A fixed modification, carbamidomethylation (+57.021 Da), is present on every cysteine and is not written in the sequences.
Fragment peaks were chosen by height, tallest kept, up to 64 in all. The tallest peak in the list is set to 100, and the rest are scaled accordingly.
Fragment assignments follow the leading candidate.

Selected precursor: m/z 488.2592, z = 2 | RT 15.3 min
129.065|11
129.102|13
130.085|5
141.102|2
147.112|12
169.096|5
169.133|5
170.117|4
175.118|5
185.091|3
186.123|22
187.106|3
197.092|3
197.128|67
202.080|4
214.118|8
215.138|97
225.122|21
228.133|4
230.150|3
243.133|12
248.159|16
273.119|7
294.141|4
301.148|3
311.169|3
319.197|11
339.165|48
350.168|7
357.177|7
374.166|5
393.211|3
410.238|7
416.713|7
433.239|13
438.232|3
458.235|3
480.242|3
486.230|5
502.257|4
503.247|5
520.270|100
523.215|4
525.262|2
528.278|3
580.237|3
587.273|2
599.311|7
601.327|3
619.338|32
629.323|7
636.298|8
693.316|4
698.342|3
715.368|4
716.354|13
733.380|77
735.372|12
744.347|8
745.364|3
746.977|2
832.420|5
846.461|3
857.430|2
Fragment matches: 129.10 is y1-H2O, 130.09 is y1-NH3, 147.11 is y1, 169.10 is internal-VS-H2O, 186.12 is internal-NV-CO, 187.11 is internal-VS, 202.08 is internal-SN, 214.12 is internal-NV, 215.14 is a2, 225.12 is b2-H2O, 228.13 is internal-IN, 230.15 is y2-H2O, 243.13 is b2, 248.16 is y2, 273.12 is internal-SNA, 301.15 is internal-NVS, 319.20 is y3, 339.17 is b3-H2O, 357.18 is b3, 374.17 is internal-SNAT, 433.24 is y4, 438.23 is b4-H2O, 502.26 is y5-H2O, 503.25 is y5-NH3, 520.27 is y5, 525.26 is b5-H2O, 601.33 is y6-H2O, 619.34 is y6, 715.37 is y7-H2O, 716.35 is y7-NH3, 733.38 is y7, 846.46 is y8
Sequence: EINVSNATK, probability 99%
Modified residues: none; Elemental formula: C40H70N12O16; Calculated monoisotopic mass: 974.5033 Da; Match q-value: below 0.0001; Protein match: Aspartate--tRNA ligase, cytoplasmic (dars-1, Q03577); Position in protein: 74-82; Organism: Caenorhabditis elegans; Measured neutral mass: 974.504 Da; Stretches of unproven order: none

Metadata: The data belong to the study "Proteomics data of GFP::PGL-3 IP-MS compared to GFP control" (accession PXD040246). Sampled organism(s): Caenorhabditis elegans. Embryo extracts incubated with GFP-Trap beads, washed, boiled in SDS buffer, SDS-PAGE and in-gel digestion; nanoLC (C18, 73-min gradient) on Orbitrap Exploris 480 with FAIMS Pro (CV -45/-65), DDA, label-free quantification. Peptides were generated by digestion with trypsin. Recorded with HCD fragmentation (instrument: Orbitrap Exploris 480).